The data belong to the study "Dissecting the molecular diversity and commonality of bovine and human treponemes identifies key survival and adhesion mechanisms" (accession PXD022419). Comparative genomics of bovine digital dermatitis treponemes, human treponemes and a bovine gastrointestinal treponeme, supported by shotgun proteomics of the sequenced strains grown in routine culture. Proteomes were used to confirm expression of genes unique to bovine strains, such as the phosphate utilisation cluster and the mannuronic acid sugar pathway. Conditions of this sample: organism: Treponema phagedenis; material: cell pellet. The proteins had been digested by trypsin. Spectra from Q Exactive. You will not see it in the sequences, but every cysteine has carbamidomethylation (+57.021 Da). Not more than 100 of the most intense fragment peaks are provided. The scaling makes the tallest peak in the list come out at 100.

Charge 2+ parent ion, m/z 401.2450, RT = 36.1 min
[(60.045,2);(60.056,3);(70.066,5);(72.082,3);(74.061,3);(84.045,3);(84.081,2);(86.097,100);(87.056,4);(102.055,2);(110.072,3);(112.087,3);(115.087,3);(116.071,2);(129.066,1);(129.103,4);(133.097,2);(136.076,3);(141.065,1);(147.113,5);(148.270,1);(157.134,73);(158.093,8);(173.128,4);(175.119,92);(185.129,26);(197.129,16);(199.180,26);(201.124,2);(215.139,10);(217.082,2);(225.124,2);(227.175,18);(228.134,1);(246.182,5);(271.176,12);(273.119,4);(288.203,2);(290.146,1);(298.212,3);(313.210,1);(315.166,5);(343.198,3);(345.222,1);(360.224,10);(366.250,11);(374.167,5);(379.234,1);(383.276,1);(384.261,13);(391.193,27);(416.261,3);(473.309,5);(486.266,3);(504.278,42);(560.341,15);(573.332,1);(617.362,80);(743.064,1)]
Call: AILLTDR (prob. 0.99)
Modifications: none; Monoisotopic mass: 800.4756 Da; Precursor error: -0.2 ppm; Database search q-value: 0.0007; Source protein: Electron transfer flavoprotein subunit beta (etfB, A0A0B7GYW9); Residues: 81-87
Identified fragments:
74.06  immonium T
86.10  immonium L/I
112.09  immonium R-NH3
157.13  a(2)
158.09  y(1)-NH3
175.12  y(1)
185.13  b(2)
197.13  internal LT-H2O
199.18  internal IL-CO
215.14  internal LT
217.08  internal TD
227.18  internal IL
273.12  y(2)-NH3
290.15  y(2)
298.21  b(3)
374.17  y(3)-NH3
391.19  y(3)
486.27  y(4)-H2O
504.28  y(4)
617.36  y(5)